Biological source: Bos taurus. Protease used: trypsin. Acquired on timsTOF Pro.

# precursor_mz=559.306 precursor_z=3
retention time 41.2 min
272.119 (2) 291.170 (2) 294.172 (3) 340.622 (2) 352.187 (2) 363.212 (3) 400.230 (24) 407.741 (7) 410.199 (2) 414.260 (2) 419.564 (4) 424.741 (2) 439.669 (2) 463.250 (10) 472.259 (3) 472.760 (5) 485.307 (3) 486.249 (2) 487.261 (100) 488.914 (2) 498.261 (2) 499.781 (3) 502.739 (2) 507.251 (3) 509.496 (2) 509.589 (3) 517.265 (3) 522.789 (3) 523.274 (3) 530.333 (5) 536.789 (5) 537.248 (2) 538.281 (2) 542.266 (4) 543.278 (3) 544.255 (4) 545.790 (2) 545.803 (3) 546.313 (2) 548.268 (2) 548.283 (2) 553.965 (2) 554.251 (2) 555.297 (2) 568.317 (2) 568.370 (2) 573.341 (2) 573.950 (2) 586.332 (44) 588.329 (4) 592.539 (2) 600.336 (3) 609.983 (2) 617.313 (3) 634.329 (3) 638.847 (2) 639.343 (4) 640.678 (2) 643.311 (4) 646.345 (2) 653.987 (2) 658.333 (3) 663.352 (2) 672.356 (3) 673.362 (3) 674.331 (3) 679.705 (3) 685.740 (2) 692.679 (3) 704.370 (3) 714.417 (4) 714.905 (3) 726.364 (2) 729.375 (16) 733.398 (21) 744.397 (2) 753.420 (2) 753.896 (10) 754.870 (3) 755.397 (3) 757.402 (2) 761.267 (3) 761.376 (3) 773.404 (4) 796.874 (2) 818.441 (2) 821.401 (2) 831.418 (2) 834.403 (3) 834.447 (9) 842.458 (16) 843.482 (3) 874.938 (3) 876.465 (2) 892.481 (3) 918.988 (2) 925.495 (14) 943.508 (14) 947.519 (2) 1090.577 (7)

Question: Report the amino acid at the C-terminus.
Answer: R (arginine).

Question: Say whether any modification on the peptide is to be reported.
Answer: None to report.

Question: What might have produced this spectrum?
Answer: GIVSKDEITFVSGAPR (99%)

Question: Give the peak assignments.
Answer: y4 (400.230), y5 (487.261), y6 (586.332), y7 (733.398), y8 (834.447), y9 (947.519), b5 (485.307), b6 (600.336), b7 (729.375), b8 (842.458), b9 (943.508), b9²⁺ (472.259), b10 (1090.577), b10²⁺ (545.790), b12²⁺ (638.847), y6-H2O (568.317), y14-H2O²⁺ (744.397), b9-H2O (925.495), b9-H2O²⁺ (463.250), b10-H2O²⁺ (536.789)

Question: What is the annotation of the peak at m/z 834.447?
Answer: The annotation at m/z 834.447 is y8, which stands for the last 8 residues (TFVSGAPR), charge 1+.

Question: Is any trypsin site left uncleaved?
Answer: 1: after K5.

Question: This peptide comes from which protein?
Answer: Integrin alpha-6 (ITGA6, E1BFQ6), residues 306 to 321.

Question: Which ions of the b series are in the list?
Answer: b5, b6, b7, b8, b9, b10 and b12.